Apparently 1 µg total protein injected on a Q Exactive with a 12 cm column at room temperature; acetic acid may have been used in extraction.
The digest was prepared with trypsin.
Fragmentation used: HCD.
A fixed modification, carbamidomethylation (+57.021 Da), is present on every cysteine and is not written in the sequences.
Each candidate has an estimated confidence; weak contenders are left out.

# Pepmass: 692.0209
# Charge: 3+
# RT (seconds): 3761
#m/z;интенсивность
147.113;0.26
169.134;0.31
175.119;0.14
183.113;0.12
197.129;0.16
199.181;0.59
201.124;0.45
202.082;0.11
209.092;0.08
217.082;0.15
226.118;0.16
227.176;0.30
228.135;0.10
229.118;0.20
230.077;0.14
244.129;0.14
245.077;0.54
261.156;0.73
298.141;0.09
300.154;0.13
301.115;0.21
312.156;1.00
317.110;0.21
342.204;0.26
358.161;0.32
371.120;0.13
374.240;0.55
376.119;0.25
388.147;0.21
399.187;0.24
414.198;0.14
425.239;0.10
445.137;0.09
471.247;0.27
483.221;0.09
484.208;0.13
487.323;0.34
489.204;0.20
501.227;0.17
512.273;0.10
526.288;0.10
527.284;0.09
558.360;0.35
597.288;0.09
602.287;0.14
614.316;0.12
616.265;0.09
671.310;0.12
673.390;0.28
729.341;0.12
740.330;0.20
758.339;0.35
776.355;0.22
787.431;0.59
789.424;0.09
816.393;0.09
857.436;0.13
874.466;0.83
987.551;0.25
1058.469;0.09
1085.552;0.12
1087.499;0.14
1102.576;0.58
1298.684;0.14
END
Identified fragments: 147.113 y(1)+, 261.156 y(2)+, 374.240 y(3)+, 487.323 y(4)+, 558.360 y(5)+, 673.390 y(6)+, 787.431 y(7)+, 874.466 y(8)+, 987.551 y(9)+, 1102.576 y(10)+, 227.176 b(2)+, 342.204 b(3)+, 471.247 b(4)+, 602.287 b(5)+, 776.355 b(7)+, 1087.499 b(10)+, 244.129 y(2)-NH3+, 857.436 y(8)-NH3+, 1085.552 y(10)-NH3+, 671.310 b(6)-H2O+, 758.339 b(7)-H2O+, 199.181 a(2)+, 169.134 int PV-CO, 183.113 int LS-H2O, 197.129 int PV, 201.124 int LS, 202.082 int SN, 217.082 int DE-CO, 228.135 int LN, 229.118 int LD, 230.077 int ND, 245.077 int DE, 300.154 int DAL, 301.115 int NDA, 312.156 int PVD, 317.110 int SND, 358.161 int LDE, 376.119 int DEM, 388.147 int SNDA, 399.187 int SPVD, 414.198 int NDAL, 425.239 int PVDL, 489.204 int LDEM, 512.273 int PVDLS
Candidates:
1. ILDEMSSPVDLSNDALLNK - confident
Formula: C88H148N22O33S
Monoisotopic mass: 2073.0300 Da
Mass error: +5.2 ppm
Observed mass: 2073.041 Da
Stretches of unproven order: P8-V9